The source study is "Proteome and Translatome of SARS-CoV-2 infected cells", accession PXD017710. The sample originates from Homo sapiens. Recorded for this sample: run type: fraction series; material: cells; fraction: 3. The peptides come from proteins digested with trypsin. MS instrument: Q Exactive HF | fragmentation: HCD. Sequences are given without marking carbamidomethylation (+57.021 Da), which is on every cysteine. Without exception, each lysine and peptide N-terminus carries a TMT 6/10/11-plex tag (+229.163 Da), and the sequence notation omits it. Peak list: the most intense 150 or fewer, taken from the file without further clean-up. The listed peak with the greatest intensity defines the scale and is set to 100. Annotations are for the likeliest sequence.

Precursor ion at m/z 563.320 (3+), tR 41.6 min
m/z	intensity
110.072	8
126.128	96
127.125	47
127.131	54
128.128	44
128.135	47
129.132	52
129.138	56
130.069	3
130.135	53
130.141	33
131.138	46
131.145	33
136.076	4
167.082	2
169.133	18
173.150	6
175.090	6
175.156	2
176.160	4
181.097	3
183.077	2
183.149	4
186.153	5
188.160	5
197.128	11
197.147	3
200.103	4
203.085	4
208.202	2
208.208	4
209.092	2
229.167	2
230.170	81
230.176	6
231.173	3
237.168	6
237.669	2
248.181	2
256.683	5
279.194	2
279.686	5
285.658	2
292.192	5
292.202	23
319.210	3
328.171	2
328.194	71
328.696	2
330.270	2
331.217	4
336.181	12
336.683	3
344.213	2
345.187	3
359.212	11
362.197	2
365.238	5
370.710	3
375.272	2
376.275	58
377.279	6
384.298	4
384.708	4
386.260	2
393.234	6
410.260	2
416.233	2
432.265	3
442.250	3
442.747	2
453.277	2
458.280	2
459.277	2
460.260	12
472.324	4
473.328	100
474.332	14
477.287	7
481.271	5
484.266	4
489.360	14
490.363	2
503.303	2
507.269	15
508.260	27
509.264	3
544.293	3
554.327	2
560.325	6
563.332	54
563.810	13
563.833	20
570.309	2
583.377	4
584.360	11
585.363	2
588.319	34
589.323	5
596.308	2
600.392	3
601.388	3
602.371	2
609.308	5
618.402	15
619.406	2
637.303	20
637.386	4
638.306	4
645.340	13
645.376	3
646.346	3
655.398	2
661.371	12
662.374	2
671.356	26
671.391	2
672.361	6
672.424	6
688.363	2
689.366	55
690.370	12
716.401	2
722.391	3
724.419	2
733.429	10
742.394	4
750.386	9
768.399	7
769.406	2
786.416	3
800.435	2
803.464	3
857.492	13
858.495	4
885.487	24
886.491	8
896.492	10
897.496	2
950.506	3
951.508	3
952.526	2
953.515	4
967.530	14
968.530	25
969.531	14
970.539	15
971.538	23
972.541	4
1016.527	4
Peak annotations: y1 +K = 376.275, y2 +P = 473.328, y2 2+ = 237.168, y3 +Q = 601.388, y4 +A = 672.424, y5 +M = 803.464, b1 +E = 359.212, b2 +T = 460.260, b3 +Q = 588.319, b4 +T = 689.366, b5 +P = 786.416, b6 +V = 885.487, b7 +M = 1016.527, y3-H2O = 583.377, y3-NH3 = 584.360, y4-NH3 = 655.398, b2-H2O = 442.250, b3-H2O = 570.309, b4-H2O = 671.356, a1 = 331.217, a2 = 432.265, a3 = 560.325, a4 = 661.371, a6 = 857.492, int. PVM = 328.171, whole tag = 230.170, tag reporter = 126.128, tag reporter = 127.125, tag reporter = 127.131, tag reporter = 128.128, tag reporter = 128.135, tag reporter = 129.132, tag reporter = 129.138, tag reporter = 130.135, tag reporter = 130.141, tag reporter = 131.138, tag reporter = 131.145, whole tag isotope = 231.173, y2 2+ isotope = 237.669, y1 isotope = 377.279, y2 isotope = 474.332, y3-NH3 isotope = 585.363, b3 isotope = 589.323, a4 isotope = 662.374, b4-H2O isotope = 672.361, b4 isotope = 690.370, a6 isotope = 858.495, b6 isotope = 886.491
Match: ETQTPVMAQPK, confident
Calculated mass: 1686.9380 Da | Bond coverage: 10 of 10 | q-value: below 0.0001 | Measured neutral mass: 1686.938 Da